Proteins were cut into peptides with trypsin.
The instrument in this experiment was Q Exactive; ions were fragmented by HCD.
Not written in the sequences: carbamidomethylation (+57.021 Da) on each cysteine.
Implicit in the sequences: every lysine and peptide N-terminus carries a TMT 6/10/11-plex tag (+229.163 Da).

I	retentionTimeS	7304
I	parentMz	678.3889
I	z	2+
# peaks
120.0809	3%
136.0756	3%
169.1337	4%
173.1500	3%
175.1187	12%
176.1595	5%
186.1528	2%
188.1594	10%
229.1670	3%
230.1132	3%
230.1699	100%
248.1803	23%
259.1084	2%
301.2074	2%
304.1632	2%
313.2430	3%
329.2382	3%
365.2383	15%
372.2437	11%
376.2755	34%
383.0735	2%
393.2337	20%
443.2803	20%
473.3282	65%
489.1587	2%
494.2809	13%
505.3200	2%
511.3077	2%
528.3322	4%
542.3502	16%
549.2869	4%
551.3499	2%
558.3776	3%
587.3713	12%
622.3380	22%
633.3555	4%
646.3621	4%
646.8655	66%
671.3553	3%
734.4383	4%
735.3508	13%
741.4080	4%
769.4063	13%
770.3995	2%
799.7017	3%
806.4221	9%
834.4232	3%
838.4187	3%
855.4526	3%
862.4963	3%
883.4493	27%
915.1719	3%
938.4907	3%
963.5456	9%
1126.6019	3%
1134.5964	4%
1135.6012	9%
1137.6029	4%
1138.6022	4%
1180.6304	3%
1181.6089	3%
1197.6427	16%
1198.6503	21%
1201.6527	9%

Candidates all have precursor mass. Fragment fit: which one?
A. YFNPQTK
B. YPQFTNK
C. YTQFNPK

Result: C, YTQFNPK. How many b and y ions match? 3 for A, 3 for B and 11 for C.

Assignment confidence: confident, 99%
Assignments:
immonium F: 120.0809
immonium Y: 136.0756
intact tag: 230.1699
a1: 365.2383
y1: 376.2755
b1: 393.2337
y2: 473.3282
b2: 494.2809
y3: 587.3713
b3: 622.3380
y4: 734.4383
a4: 741.4080
b4: 769.4063
a5: 855.4526
y5: 862.4963
b5: 883.4493
y6: 963.5456